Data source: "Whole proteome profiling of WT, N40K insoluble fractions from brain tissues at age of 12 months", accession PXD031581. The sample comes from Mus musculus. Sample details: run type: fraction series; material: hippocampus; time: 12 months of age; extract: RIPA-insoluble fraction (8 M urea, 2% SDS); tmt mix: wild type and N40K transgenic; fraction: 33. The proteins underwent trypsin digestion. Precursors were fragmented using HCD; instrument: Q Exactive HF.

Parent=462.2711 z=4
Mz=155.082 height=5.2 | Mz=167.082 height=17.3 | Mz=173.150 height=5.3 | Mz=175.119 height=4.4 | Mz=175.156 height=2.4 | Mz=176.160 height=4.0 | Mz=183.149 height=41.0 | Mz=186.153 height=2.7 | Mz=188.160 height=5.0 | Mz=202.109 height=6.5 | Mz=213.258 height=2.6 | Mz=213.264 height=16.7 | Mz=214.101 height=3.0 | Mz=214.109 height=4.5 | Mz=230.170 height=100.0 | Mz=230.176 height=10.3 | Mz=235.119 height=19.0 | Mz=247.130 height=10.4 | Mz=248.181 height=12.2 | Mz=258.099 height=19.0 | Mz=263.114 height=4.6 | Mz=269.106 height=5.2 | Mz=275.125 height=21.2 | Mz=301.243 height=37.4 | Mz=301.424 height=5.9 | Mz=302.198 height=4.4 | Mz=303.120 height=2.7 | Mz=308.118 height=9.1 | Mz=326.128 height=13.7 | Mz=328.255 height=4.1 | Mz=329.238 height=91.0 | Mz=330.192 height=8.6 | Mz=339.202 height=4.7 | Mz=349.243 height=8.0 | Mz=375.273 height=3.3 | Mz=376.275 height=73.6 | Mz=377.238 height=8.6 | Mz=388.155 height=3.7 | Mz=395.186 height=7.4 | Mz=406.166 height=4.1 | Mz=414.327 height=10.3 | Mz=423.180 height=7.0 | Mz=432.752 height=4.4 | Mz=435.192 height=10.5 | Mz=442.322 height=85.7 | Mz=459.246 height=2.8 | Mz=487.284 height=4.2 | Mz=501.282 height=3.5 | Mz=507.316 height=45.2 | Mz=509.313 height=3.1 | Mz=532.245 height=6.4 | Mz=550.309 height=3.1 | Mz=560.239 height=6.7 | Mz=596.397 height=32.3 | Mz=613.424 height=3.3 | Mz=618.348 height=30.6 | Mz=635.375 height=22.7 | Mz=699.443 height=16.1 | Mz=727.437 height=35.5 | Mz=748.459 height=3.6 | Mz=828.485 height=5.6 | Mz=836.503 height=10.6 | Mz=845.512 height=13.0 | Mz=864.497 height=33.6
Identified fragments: {"y1": 376.275, "y2": 507.316, "y3": 635.375, "y4": 748.459, "y5": 845.512, "b1": 329.238, "b2": 442.322, "b4": 596.397, "b5": 727.437, "b6": 864.497, "b6^2+": 432.752, "b7^2+": 501.282, "y3-NH3": 618.348, "y5-NH3": 828.485, "a1": 301.243, "a2": 414.327, "a5": 699.443, "a6": 836.503, "internal PG": 155.082, "internal HP": 235.119, "internal HH-CO": 247.130, "internal MH": 269.106, "internal HH": 275.125, "internal GMH": 326.128, "internal PIQ": 339.202, "internal MHH": 406.166, "internal PGMH": 423.180, "internal PGMHH": 560.239, "intact tag": 230.170}
Rank 1: (tmt)-VLPGMHHPIQMK(tmt) (confidence 0.99)
Mods: a TMT 6/10/11-plex tag on the N-terminus and a TMT 6/10/11-plex tag on K12; Chemical formula: C78[13C]8H142N20[15N]2O18S2; Intensity explained: 74%; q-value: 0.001; Protein's organism: Mus musculus; Neutral mass: 1845.055 Da